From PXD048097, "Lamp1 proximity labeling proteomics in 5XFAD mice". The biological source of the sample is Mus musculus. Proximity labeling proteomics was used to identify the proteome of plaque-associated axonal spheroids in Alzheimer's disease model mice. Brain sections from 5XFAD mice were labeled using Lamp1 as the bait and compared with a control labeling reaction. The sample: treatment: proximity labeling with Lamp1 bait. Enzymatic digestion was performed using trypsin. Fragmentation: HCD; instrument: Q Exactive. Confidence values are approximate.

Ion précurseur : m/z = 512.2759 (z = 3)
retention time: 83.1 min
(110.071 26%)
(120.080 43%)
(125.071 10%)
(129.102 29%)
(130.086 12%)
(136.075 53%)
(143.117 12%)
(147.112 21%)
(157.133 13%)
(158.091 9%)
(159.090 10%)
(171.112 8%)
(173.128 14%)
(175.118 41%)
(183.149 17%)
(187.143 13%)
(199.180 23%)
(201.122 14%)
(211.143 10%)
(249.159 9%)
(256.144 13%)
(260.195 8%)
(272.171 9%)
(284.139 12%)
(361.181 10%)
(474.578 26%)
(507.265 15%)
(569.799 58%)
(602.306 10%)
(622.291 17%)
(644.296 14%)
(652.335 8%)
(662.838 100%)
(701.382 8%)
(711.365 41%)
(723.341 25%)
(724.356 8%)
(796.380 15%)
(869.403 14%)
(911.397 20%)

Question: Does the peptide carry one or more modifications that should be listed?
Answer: No modifications to list.

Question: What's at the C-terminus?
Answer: That is arginine (R).

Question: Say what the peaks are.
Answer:
  175.118 y1
  361.181 y3
  644.296 y6
  869.403 y8
  569.799 y10^2
  662.838 y11^2
  711.365 y12^2
  474.578 y12^3
  211.143 b2
  158.091 y1-NH3
  183.149 a2
  159.090 imm(W)

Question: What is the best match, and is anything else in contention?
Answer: LPWIRPQPGEGER
Certainty: confident, 99%
Not ruled out: none in contention